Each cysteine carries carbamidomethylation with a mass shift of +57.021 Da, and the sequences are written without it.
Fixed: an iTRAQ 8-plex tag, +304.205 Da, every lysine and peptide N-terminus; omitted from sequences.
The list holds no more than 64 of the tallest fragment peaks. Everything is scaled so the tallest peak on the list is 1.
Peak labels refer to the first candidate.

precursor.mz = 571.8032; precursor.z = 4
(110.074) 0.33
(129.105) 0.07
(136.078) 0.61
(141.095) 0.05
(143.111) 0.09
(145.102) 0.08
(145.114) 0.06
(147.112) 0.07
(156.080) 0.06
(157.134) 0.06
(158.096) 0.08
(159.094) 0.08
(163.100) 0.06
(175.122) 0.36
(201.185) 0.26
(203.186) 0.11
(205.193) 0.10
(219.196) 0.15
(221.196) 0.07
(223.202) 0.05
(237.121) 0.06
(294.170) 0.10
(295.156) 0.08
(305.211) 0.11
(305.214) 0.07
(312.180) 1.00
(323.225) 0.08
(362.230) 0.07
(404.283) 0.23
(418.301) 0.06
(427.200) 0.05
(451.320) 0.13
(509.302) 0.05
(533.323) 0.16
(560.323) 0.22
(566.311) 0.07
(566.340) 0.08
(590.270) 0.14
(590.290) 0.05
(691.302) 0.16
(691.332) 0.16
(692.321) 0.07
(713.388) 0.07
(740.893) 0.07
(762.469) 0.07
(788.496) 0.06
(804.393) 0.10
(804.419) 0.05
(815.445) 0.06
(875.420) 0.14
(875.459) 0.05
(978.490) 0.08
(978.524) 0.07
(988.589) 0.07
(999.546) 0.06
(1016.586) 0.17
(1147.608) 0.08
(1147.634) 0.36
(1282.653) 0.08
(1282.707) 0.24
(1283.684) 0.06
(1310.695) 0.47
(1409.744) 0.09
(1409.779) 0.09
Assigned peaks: {"immonium H": 110.074, "immonium Y": 136.078, "y1": 175.122, "y2-NH3": 295.156, "intact tag": 305.214, "y2": 312.180, "b1": 404.283, "y3": 427.200, "b2": 533.323, "y4": 590.270, "y5": 691.302, "y11-H2O²⁺": 691.332, "b10²⁺": 740.893, "b4": 788.496, "y6": 804.393, "y7": 875.420, "b14-NH3²⁺": 978.490, "a6": 988.589, "b6-NH3": 999.546, "b6": 1016.586, "b7": 1147.634, "b8": 1310.695, "b9": 1409.744}
Best hit: VEVRPMMYVALTYDHR [99%]
Elemental formula: C95[13C]7H162N27[15N]O27S2 | Monoisotopic mass: 2283.1811 Da | Error: +1.1 ppm | Cleavages seen: 13 of 15 | Source protein: Dihydrolipoyllysine-residue succinyltransferase component of 2-oxoglutarate dehydrogenase complex, mitochondrial (DLST, A0ABI8ACZ6) | Position in protein: 416-431 | Protein's organism: Felis catus | Neutral mass: 2283.184 Da

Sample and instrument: In terms of species, the sample is from Felis catus. Sample details: time: 7 days post-infection. Peptides were generated by digestion with trypsin. The peptides were measured on TripleTOF 5600.